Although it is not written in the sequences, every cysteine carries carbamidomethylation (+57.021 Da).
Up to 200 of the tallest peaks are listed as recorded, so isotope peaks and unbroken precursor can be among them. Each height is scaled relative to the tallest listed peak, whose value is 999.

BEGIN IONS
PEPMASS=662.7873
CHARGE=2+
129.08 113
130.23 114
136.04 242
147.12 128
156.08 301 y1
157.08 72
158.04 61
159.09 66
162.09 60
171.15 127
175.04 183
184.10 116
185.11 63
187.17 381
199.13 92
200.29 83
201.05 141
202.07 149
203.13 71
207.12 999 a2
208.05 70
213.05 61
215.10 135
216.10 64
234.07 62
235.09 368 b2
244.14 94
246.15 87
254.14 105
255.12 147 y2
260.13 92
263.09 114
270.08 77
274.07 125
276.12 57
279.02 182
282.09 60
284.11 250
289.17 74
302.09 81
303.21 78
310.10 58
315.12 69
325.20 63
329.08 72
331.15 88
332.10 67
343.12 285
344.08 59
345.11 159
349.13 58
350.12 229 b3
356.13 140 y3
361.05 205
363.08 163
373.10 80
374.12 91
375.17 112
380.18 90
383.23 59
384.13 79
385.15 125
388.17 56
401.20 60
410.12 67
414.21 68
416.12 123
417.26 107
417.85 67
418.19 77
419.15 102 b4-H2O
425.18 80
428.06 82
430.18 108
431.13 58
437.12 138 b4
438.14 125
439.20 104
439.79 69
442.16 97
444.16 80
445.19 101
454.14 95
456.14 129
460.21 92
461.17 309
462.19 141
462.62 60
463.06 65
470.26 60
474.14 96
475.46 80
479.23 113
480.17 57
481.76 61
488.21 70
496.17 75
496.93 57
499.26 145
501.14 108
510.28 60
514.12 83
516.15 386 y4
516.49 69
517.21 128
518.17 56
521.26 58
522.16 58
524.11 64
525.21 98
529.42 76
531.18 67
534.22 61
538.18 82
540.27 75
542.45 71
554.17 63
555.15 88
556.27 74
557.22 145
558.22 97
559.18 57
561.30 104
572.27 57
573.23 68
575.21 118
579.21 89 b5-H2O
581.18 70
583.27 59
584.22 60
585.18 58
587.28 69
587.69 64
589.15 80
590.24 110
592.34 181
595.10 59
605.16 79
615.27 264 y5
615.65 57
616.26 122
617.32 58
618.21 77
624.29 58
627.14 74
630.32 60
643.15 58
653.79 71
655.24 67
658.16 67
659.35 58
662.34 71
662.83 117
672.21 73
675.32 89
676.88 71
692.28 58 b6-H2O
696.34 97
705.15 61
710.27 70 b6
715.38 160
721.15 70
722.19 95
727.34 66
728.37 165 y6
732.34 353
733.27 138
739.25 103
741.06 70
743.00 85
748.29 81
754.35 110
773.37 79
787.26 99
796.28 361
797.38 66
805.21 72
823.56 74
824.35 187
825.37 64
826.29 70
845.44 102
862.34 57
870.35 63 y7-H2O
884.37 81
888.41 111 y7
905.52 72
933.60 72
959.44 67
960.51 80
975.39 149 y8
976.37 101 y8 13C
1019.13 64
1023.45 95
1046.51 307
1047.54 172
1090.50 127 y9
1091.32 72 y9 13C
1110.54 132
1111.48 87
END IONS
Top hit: SFDSCLVCTVH (0.99)
PTMs: only the fixed ones
Molecular formula: C55H85N15O19S2
Share of listed intensity explained: 19%
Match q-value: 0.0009
Organism: Trichodesmium erythraeum
Measured neutral mass: 1323.560 Da
Peptide ends: one end was not made by the enzyme
Order taken from the database: S1-F2

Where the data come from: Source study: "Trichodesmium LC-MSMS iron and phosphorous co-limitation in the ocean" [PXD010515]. Material from Trichodesmium erythraeum IMS101 was analysed. The protein sample was treated with trypsin for digestion. The data come from Orbitrap Fusion. MS2 resolution: low (0.5 m/z tolerance).